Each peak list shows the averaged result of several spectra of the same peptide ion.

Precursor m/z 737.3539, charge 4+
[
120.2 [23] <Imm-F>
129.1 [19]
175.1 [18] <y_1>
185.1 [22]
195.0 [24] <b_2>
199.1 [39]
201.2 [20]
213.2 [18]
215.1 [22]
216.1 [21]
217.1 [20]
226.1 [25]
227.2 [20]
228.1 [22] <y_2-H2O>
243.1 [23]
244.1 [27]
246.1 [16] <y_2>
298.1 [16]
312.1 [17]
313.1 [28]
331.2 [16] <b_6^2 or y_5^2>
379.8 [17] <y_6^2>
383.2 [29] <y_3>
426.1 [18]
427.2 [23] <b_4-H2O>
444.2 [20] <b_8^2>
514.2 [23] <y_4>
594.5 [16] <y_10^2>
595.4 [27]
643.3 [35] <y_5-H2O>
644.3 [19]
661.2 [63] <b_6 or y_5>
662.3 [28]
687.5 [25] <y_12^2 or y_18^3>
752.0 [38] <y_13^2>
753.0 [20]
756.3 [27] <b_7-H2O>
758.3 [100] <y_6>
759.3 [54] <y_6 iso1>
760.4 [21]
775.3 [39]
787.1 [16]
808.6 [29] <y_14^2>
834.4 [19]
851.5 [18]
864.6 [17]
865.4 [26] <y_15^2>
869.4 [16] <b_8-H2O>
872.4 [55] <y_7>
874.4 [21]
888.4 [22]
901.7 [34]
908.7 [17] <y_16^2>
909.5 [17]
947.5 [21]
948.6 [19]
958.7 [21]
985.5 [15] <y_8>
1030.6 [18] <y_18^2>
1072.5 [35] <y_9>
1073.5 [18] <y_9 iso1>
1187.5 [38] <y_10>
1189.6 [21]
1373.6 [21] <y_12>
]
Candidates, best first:
1. GHSYSEIIN[Deamidated]ESLIESVDSLNPFMHAR 99%
Modifications: deamidation on N9 | Molecular formula: C128H196N34O44S

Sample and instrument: The material is from Zea mays. Spectra were acquired by HCD fragmentation. Fragment tolerance: 0.5 m/z.